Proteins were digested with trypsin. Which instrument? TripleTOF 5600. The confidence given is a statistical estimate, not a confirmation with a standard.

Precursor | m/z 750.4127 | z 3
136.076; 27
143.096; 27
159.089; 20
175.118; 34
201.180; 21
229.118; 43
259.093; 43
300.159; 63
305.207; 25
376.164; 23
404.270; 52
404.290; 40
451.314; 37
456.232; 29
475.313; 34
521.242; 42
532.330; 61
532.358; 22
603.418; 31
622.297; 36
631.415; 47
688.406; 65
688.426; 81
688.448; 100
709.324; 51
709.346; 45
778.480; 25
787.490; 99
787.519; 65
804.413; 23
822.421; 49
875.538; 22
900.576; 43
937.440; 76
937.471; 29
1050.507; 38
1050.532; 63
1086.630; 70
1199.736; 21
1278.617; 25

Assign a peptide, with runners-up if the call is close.
(itraq8)-VAGVGVLADLLDLSTGASMR (99%)

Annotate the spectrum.
175.118 (y1), 521.242 (y5), 622.297 (y6), 709.324 (y7), 822.421 (y8), 937.440 (y9), 1050.532 (y10), 1278.617 (y12), 475.313 (b2), 532.330 (b3), 631.415 (b4), 688.426 (b5), 787.490 (b6), 900.576 (b7), 1086.630 (b9), 1199.736 (b10), 376.164 (y3-NH3), 804.413 (y8-H2O), 229.118 (int DL)